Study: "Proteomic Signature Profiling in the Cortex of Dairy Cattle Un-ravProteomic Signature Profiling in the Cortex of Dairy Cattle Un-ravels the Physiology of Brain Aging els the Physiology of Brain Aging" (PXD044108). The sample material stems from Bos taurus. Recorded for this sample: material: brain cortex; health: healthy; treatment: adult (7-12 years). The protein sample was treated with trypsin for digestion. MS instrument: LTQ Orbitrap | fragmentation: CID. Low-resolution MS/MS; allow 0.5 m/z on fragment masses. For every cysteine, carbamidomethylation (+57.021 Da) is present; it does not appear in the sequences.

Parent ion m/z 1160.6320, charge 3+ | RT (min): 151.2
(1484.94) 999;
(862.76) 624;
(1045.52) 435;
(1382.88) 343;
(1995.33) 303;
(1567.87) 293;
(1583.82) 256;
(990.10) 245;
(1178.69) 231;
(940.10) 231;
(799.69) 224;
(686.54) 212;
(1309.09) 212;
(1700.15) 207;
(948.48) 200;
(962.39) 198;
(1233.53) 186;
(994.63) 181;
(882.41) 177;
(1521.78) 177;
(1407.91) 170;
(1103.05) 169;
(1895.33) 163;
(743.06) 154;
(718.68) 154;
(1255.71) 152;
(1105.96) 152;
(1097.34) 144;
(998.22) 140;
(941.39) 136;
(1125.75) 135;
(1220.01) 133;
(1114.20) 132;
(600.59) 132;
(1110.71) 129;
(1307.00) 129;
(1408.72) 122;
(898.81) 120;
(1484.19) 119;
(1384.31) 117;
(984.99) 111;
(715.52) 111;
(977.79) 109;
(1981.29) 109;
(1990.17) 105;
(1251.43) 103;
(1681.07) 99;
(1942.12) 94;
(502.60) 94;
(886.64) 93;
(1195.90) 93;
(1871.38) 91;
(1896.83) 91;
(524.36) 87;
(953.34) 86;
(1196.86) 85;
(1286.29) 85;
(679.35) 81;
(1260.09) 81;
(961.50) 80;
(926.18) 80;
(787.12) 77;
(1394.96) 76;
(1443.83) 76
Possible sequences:
1. IKQDSNLIGPEGGVLSSTVVPQVQAVFPEGALTK selected as M+1 [strong]
Monoisotopic mass: 3477.8719 Da
Share of listed intensity explained: 42%
Backbone bonds with an ion: 12 of 33
Protein: Ankyrin 2 (ANK2, A0AAA9T728)
Protein positions: 1204-1237
Taxon: Bos taurus
Residues the ladder does not order: I1-N6, I8-G9, P10-E11, G13-S16, S17-V19, P21-Q22, V23-A25, P28-K34
Peaks accounted for: {"600.59": "y6-H2O", "686.54": "b6", "715.52": "y7", "743.06": "y14^2+", "799.69": "b7", "862.76": "y8", "961.50": "y9", "998.22": "b20^2+", "1110.71": "b22^2+", "1114.20": "y22^2+", "1178.69": "b11-NH3", "1195.90": "b11", "1196.86": "b11 13C", "1255.71": "y25^2+", "1260.09": "b25^2+ or y12", "1382.88": "b27^2+", "1484.94": "y14", "1583.82": "y15", "1871.38": "y18", "1995.33": "b20"}